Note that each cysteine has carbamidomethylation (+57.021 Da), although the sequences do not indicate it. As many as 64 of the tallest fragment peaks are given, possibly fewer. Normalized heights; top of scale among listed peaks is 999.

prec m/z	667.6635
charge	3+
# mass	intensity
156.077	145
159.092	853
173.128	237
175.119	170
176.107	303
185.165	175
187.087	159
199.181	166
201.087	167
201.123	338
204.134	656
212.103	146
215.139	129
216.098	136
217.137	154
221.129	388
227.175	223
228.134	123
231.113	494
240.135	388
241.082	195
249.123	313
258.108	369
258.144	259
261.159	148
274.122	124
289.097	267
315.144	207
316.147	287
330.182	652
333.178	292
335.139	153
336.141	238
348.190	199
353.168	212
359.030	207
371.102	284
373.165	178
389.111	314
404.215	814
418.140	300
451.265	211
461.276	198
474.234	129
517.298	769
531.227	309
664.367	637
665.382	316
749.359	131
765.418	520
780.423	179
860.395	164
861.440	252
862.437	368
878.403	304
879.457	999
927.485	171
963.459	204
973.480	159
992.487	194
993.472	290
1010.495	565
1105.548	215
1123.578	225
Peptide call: FTVLCQELMNTFIAEGK (prob. 99%)
Molecular formula: C89H141N21O27S2; Monoisotopic mass: 1999.9747 Da; Explained intensity: 63%; Bond coverage: 13 of 16; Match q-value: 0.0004
Marked peaks: 879.46 y8, 404.22 y4, 517.30 y5, 204.13 y2, 330.18 b3-H2O, 664.37 y6, 1010.50 y9, 765.42 y7, 231.11 b2-H2O, 221.13 a2, 258.11 internal QE, 862.44 y8-NH3, 201.12 internal TV, 249.12 b2, 878.40 b7, 418.14 internal CQE, 333.18 y3, 993.47 y9-NH3, 316.15 y3-NH3, 289.10 internal CQ, 861.44 y8-H2O, 173.13 internal TV-CO, 1123.58 y10, 348.19 b3, 461.28 b4, 992.49 y9-H2O, 201.09 internal AE, 860.40 b7-H2O, 973.48 b8-H2O, 261.16 internal FI, 216.10 internal NT, 749.36 b6, 474.23 internal TVLC, 274.12 internal LC

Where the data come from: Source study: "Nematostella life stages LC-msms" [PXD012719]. Sample origin: Nematostella vectensis. The peptides result from digestion with trypsin. The instrument in this experiment was Q Exactive. Fragment peaks have been charge-reduced to 1+ wherever their charge could be determined.